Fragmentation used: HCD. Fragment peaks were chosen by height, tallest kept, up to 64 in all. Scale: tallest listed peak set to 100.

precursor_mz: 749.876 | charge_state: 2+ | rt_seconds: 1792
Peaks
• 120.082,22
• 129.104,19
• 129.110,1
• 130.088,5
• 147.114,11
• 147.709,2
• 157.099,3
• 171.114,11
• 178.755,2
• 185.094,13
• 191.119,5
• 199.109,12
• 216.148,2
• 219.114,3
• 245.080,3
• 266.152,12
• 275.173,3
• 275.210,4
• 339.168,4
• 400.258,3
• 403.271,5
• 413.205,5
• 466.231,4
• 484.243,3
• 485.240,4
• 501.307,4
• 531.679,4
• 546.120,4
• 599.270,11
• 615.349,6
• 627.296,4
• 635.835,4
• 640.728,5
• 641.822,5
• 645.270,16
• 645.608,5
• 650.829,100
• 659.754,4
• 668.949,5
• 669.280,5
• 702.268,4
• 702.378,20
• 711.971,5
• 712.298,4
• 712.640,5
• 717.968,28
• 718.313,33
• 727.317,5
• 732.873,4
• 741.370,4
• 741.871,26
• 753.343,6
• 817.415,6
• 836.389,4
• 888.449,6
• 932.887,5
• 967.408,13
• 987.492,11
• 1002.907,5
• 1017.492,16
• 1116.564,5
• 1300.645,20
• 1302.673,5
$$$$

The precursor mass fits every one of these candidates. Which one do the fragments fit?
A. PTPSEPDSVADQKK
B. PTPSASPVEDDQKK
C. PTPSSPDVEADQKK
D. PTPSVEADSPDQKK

D.

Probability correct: 0.99
Fragment matches: 147.114 -> y1, 275.210 -> y2, 403.271 -> y3, 615.349 -> y5, 702.378 -> y6, 817.415 -> y7, 888.449 -> y8, 1017.492 -> y9, 1116.564 -> y10, 1300.645 -> y12, 650.829 -> y12^2, 199.109 -> b2, 129.104 -> y1-H2O, 130.088 -> y1-NH3, 641.822 -> y12-H2O^2, 171.114 -> a2, 741.370 -> p-NH3^2, 157.099 -> int. PS-CO, 185.094 -> int. PS, 413.205 -> int. PSVE, 484.243 -> int. PSVEA, 599.270 -> int. PSVEAD